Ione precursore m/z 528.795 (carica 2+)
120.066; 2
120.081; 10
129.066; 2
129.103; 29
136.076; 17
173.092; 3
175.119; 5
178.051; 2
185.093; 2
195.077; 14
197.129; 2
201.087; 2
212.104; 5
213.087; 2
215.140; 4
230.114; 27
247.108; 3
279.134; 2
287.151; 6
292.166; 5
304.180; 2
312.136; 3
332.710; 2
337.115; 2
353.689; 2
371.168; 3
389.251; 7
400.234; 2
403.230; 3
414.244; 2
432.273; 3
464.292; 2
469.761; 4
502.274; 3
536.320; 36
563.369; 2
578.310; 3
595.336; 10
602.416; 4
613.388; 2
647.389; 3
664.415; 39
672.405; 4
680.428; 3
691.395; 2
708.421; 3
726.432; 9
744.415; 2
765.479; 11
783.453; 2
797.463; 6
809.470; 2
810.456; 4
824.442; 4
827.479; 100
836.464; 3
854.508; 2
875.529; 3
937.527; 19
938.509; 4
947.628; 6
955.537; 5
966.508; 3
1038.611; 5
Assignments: 827.479 (y6), 664.415 (y5), 536.320 (y4), 230.114 (b2), 937.527 (b7), 136.076 (immonium Y), 595.336 (internal-YKFR), 120.081 (immonium F), 389.251 (y3), 212.104 (b2-H2O), 955.537 (y7), 292.166 (internal-YK), 810.456 (y6-NH3), 215.140 (y2-H2O), 824.442 (b6), 938.509 (y7-NH3), 469.761 (y7-NH3 2+), 432.273 (internal-KFR), 647.389 (y5-NH3), 414.244 (y6 2+), 332.710 (y5 2+), 213.087 (b2-NH3), 809.470 (y6-H2O), 304.180 (internal-FR), 120.066 (y1)
Possible sequences:
1) TQYKFRLT (0.99)
Molecular formula: C49H77N13O13; Calculated mass: 1055.5764 Da; Backbone bonds with an ion: 7 of 7; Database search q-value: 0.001; Precursor neutral mass: 1055.575 Da

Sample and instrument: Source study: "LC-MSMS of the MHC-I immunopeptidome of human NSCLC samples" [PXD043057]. In terms of species, the sample is from Homo sapiens. Recorded for this sample: material: lung tumor tissue; clinical group: non-small cell lung carcinoma; extract: MHC class I immunoprecipitation (W6/32), eluted peptides. Enzyme: none (no digestion step). Instrument used: orbitrap.